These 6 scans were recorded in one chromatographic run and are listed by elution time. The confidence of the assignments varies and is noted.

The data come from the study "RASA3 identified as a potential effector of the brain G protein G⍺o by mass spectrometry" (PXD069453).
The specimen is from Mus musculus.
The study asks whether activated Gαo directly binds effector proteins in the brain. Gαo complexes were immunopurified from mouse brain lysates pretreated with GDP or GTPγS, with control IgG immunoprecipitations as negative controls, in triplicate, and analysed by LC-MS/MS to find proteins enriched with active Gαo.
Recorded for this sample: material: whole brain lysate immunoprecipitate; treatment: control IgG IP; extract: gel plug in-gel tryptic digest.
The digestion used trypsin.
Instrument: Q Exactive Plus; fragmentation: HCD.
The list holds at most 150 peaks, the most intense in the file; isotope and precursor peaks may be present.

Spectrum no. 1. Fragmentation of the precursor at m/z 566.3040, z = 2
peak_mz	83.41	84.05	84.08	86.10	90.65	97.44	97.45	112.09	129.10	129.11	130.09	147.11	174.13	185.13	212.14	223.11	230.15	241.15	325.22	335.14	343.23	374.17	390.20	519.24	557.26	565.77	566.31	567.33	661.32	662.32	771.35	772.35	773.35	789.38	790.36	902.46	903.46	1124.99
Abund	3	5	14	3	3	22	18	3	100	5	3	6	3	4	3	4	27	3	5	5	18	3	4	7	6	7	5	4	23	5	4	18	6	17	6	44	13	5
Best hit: TKLQAAENEK, probability 0.99
Peak assignments:
- 84.05: imm(E-H2O)
- 84.08: imm(K-NH3)
- 86.10: imm(L/I)
- 129.10: y1-H2O
- 130.09: y1-NH3
- 147.11: y1
- 212.14: b2-H2O
- 230.15: b2
- 325.22: b3-H2O
- 343.23: b3
- 390.20: y3
- 519.24: y4
- 661.32: y6
- 662.32: y6 iso1
- 772.35: y7-NH3
- 773.35: y7-NH3 iso1
- 789.38: y7
- 902.46: y8
- 903.46: y8 iso1

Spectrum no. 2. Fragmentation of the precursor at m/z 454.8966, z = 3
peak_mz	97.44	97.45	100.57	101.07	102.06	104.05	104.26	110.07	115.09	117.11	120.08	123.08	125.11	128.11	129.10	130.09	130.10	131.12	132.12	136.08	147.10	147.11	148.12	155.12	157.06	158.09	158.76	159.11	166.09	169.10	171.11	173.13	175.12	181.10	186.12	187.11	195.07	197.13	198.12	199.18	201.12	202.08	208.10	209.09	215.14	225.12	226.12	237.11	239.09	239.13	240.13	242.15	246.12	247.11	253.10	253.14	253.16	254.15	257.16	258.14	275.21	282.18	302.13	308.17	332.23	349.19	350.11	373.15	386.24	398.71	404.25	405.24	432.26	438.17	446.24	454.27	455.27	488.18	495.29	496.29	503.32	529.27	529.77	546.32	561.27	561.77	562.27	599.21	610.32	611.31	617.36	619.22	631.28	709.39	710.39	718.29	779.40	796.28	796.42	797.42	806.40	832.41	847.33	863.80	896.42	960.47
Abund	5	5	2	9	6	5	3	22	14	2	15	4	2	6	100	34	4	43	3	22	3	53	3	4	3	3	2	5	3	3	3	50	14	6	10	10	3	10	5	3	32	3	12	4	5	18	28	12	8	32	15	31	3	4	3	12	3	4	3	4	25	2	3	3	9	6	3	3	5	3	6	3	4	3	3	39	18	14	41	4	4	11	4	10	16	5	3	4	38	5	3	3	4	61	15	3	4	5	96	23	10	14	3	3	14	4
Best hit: IQPQM[+15.9949]DMVEKK, probability 0.55; else IQPQMDM[+15.9949]VEKK, probability 0.45
Peak assignments (top candidate):
- 101.07: imm(Q)
- 102.06: imm(E)
- 104.05: imm(M)
- 129.10: y1-H2O
- 130.09: y1-NH3
- 130.10: y1-H2O iso1
- 147.11: y1
- 148.12: y1 iso1
- 225.12: b2-NH3
- 242.15: b2
- 275.21: y2
- 386.24: y3-H2O
- 404.25: y3
- 503.32: y4
- 529.27: y9-CH4SO²⁺
- 529.77: y9-CH4SO²⁺ iso1
- 561.27: y9²⁺
- 561.77: y9²⁺ iso1
- 562.27: y9²⁺ iso2
- 896.42: y7
Further peaks fit a co-eluting peptide: LSVDYGKK (2+), giving b2 201.12, y3 332.23, y4 495.29, y5 610.32, y6 709.39, y7 796.42

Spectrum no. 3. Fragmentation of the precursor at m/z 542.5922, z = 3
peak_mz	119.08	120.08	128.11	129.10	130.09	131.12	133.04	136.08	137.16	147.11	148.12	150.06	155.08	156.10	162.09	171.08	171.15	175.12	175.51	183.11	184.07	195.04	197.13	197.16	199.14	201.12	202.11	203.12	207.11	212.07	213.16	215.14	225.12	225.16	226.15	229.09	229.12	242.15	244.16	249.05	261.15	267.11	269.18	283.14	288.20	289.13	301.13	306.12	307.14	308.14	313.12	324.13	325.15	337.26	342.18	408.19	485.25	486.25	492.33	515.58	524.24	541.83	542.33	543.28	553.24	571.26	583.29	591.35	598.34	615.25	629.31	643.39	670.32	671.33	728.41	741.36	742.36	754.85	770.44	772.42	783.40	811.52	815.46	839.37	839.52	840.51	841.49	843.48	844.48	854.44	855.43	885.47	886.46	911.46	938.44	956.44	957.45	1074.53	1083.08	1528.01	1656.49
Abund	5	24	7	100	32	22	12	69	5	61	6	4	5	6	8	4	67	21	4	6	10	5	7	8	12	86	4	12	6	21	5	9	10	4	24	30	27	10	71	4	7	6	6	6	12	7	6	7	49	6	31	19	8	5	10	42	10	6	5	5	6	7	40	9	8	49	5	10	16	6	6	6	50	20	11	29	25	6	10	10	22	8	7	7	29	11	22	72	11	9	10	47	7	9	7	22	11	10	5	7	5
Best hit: VEADHYQLVYTC[+57.0215]K, probability 0.99
Peak assignments:
- 129.10: y1-H2O
- 130.09: y1-NH3
- 133.04: imm(C(cam))
- 136.08: imm(Y)
- 147.11: y1
- 148.12: y1 iso1
- 201.12: a2
- 229.12: b2
- 289.13: y2-H2O
- 307.14: y2
- 308.14: y2 iso1
- 324.13: int(ADH)
- 408.19: y3
- 553.24: y4-H2O
- 571.26: y4
- 670.32: y5
- 671.33: y5 iso1
- 783.40: y6
- 911.46: y7
- 938.44: b8-H2O
- 956.44: b8
- 957.45: b8 iso1
- 1074.53: y8
Further peaks fit a co-eluting peptide: NNLASC[+57.0215]YLK (2+), giving b2 229.09, b3 342.18, y4 583.29, y6 741.36, y7 854.44

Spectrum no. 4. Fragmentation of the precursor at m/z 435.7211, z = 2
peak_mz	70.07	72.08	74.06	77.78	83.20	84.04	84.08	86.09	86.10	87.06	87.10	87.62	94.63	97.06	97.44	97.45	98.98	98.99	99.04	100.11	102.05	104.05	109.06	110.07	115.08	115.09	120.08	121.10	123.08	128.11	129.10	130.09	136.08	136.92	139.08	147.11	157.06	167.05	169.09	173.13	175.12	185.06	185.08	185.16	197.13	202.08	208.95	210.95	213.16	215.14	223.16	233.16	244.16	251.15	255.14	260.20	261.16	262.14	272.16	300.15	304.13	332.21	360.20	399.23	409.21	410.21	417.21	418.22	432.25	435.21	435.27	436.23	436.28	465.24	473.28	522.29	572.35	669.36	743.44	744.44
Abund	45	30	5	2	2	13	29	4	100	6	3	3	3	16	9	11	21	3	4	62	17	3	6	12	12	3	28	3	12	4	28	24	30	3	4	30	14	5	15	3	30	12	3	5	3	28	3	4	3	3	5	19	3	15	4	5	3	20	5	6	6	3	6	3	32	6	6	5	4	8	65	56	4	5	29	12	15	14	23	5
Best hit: SNFIFDK, probability 0.99
Peak assignments:
- 84.08: imm(K-NH3)
- 86.10: imm(L/I)
- 87.06: imm(N)
- 87.10: imm(L/I) iso1
- 120.08: imm(F)
- 129.10: y1-H2O
- 130.09: y1-NH3
- 147.11: y1
- 185.06: b2-NH3
- 202.08: b2
- 262.14: y2
- 409.21: y3
- 410.21: y3 iso1
- 522.29: y4
- 669.36: y5

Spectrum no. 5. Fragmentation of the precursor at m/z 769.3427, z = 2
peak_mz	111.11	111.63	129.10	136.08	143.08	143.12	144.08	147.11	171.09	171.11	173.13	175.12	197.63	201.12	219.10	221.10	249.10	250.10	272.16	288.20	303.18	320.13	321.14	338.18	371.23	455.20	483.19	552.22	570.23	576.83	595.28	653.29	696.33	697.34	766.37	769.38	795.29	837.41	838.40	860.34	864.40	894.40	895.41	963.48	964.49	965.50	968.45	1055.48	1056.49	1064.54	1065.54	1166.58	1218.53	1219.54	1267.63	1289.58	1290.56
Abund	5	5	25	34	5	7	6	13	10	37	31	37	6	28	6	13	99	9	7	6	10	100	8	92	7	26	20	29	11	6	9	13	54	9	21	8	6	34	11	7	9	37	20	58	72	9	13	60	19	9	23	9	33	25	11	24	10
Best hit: [-17.0265]-QHAYSMALAEDYR, probability 0.99
Peak assignments:
- 136.08: imm(Y)
- 175.12: y1
- 221.10: a2
- 249.10: b2
- 250.10: b2 iso1
- 320.13: b3
- 321.14: b3 iso1
- 338.18: y2
- 455.20: a4
- 483.19: b4
- 552.22: b5-H2O
- 570.23: b5
- 653.29: y5
- 766.37: y6
- 837.41: y7
- 838.40: y7 iso1
- 968.45: y8
- 1055.48: y9
- 1056.49: y9 iso1
- 1218.53: y10
- 1219.54: y10 iso1
- 1289.58: y11

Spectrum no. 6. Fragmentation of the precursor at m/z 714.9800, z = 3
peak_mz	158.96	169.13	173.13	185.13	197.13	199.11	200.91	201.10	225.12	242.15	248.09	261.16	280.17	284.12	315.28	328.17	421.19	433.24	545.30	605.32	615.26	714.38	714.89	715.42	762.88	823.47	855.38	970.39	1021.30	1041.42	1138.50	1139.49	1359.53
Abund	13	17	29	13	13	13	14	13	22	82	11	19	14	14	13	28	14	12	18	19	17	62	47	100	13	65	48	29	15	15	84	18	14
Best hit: LQMPVMGM[+15.9949]TPADDFC[+57.0215]QGTK, probability 0.35; else LQMPVM[+15.9949]GMTPADDFC[+57.0215]QGTK, probability 0.35; else LQM[+15.9949]PVMGMTPADDFC[+57.0215]QGTK, probability 0.20
Peak assignments (top candidate):
- 169.13: int(PV-CO)
- 197.13: int(PV)
- 199.11: int(TP)
- 225.12: b2-NH3
- 242.15: b2
- 284.12: int(PAD)
- 328.17: int(MPV)
- 433.24: y4
- 855.38: y7
- 970.39: y8
- 1041.42: y9
- 1138.50: y10
- 1139.49: y10 iso1